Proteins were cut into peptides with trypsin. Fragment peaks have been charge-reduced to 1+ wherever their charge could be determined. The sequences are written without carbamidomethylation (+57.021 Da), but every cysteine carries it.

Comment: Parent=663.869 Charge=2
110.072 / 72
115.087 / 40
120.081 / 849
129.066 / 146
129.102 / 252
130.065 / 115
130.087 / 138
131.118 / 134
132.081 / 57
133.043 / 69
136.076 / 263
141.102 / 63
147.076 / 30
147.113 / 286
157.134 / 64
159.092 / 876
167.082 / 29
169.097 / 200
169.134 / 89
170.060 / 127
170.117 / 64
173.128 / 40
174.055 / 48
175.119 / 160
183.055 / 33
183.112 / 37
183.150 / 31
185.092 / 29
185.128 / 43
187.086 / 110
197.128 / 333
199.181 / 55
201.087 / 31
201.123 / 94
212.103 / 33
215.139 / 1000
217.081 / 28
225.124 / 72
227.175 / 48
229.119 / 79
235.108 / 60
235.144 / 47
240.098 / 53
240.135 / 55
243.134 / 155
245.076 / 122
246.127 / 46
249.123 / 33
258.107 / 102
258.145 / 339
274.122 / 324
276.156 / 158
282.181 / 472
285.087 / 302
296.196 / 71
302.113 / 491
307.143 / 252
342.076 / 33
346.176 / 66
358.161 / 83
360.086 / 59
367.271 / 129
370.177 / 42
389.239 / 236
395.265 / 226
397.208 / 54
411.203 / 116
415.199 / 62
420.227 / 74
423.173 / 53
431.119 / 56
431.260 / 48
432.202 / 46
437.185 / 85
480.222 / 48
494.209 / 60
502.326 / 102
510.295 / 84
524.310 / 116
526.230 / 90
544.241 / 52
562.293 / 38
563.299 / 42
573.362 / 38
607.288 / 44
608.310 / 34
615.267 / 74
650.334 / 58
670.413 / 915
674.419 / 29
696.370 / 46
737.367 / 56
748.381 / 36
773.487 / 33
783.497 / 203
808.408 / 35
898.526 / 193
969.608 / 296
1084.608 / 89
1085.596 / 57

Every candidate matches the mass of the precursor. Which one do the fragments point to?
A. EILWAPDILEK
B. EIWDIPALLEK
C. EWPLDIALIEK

Candidate B. How many b and y ions does each candidate match? 6 for A, 11 for B and 5 for C.

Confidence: 99%
Labelled peaks: [(129.102, "y1-H2O"), (130.087, "y1-NH3"), (147.113, "y1"), (159.092, "imm(W)"), (215.139, "a2"), (225.124, "b2-H2O"), (243.134, "b2"), (258.145, "y2-H2O"), (276.156, "y2"), (282.181, "int(IPA)"), (389.239, "y3"), (395.265, "int(IPAL)"), (397.208, "int(DIPA)"), (411.203, "b3-H2O"), (415.199, "int(IWD)"), (502.326, "y4"), (524.310, "int(PALLE)"), (526.230, "b4-H2O"), (544.241, "b4"), (573.362, "y5"), (670.413, "y6"), (783.497, "y7"), (898.526, "y8"), (1084.608, "y9")]